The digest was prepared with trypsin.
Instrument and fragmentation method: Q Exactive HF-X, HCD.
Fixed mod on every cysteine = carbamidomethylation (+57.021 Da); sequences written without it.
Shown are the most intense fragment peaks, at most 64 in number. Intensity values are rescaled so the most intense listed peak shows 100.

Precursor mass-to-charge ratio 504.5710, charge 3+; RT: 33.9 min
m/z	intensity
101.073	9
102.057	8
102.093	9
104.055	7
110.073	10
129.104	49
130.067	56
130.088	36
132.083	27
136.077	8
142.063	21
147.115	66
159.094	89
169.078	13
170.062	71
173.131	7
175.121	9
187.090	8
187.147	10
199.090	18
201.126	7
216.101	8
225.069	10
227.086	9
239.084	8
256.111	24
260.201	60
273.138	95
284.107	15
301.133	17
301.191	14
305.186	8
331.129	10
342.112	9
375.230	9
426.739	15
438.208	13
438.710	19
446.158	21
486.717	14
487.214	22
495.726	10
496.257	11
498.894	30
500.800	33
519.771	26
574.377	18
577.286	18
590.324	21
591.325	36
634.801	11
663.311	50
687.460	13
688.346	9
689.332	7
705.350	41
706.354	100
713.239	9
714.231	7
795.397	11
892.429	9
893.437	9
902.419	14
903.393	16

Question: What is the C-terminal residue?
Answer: Residue: lysine (K).

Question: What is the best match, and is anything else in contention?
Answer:
1) WGDDGEYRVESAK [high, 99%]

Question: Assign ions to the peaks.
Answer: immonium E = 102.057, y1-H2O = 129.104, y1-NH3 = 130.088, immonium Y = 136.077, y1 = 147.115, immonium W = 159.094, y2-NH3 = 201.126, y3 = 305.186, y7^2 = 426.739, parent-NH3^3 = 498.894, y9^2 = 519.771, y10^2 = 577.286, y11^2 = 634.801, y12^2 = 663.311

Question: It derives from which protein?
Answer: Glucohydrolase (CKN69_04520, A0A7Z8D096, Carnobacterium divergens), residues 319 to 331; it is shared, with other genes numbering 1.

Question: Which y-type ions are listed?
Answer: y1, y3, y7, y9, y10, y11 and y12.